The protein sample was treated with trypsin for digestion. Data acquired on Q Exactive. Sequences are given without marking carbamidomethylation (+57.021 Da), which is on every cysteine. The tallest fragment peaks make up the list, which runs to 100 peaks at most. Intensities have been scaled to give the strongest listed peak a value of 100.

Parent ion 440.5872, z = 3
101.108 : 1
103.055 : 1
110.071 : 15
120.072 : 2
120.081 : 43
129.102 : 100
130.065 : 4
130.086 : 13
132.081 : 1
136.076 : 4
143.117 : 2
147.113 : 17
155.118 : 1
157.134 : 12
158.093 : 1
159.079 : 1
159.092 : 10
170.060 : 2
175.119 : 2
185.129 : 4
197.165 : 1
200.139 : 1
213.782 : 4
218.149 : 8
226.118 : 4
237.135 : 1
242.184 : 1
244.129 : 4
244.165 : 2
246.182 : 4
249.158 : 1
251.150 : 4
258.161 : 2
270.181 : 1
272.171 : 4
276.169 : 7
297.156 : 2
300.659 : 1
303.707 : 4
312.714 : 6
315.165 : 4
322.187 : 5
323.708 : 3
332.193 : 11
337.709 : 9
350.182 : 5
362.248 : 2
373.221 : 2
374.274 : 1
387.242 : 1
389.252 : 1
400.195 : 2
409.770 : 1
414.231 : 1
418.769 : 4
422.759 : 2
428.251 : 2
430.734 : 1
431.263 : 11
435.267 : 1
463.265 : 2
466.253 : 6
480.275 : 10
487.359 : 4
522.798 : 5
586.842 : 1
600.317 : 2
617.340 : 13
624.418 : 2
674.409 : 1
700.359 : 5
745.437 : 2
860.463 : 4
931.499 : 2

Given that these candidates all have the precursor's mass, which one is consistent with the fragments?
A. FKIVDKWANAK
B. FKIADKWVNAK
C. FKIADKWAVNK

Final answer: B, FKIADKWVNAK. b and y ion matches: 9 for A, 15 for B and 13 for C.

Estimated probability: 0.99
Assigned peaks: 101.108 (Imm-K), 120.081 (Imm-F), 129.102 (y_1-18), 130.086 (y_1-17), 147.113 (y_1), 159.092 (Imm-W), 200.139 (y_2-18), 218.149 (y_2), 258.161 (b_2-18), 276.169 (b_2), 300.659 (y_5-17^2), 315.165 (y_3-17), 332.193 (y_3), 373.221 (y_6^2), 389.252 (b_3), 400.195 (internal WVN), 414.231 (y_4-17), 428.251 (internal KIAD), 430.734 (y_7^2), 431.263 (y_4), 466.253 (y_8^2), 522.798 (y_9^2), 586.842 (y_10^2), 600.317 (y_5-17), 617.340 (y_5), 745.437 (y_6), 860.463 (y_7), 931.499 (y_8)